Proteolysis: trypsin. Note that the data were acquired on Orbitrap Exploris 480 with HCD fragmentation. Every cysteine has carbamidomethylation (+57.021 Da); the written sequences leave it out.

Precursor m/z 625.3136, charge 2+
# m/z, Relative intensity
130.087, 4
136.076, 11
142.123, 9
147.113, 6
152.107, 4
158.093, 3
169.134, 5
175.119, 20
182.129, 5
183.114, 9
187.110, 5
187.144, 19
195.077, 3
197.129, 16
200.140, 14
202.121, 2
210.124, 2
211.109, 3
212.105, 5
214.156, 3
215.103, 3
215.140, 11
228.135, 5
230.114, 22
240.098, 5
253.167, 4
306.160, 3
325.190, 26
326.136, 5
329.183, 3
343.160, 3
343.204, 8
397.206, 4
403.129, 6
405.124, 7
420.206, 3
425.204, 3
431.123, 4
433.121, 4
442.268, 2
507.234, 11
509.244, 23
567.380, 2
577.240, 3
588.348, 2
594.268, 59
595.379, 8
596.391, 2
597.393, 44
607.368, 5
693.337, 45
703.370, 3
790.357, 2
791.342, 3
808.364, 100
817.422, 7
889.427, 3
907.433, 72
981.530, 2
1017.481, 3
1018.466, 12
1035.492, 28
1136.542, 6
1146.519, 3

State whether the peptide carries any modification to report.
Negative.

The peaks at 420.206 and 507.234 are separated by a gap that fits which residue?
The gap amounts to 87.028; the matching residue is serine (S) at residue mass 87.032.

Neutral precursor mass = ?
Neutral mass: 1248.613 Da; formula: (m/z − 1.00728) × 2.

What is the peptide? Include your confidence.
1. LTQVDVSSNMR	99%

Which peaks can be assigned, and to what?
mz,ion
158.093,y1-NH3
175.119,y1
187.110,int. VS
187.144,a2
197.129,b2-H2O
200.140,int. QV-CO
202.121,int. TQ-CO
212.105,int. TQ-H2O
215.103,int. VD
215.140,b2
228.135,int. QV
230.114,int. TQ
306.160,y2
325.190,b3-H2O
329.183,int. TQV
343.160,int. QVD
420.206,y3
442.268,b4
507.234,y4
509.244,y9-H2O²⁺
577.240,y5-NH3
594.268,y5
693.337,y6
790.357,y7-H2O
791.342,y7-NH3
808.364,y7
889.427,y8-H2O
907.433,y8
1017.481,y9-H2O
1018.466,y9-NH3
1035.492,y9
1136.542,y10

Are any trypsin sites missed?
There are none.

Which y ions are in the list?
y1, y2, y3, y4, y5, y6, y7, y8, y9 and y10.

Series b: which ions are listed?
b2 and b4.

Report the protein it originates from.
UDP-glucuronosyltransferase (100500754, A0A8R2C8H1), residues 76 to 86 (other genes whose proteins hold it: 2).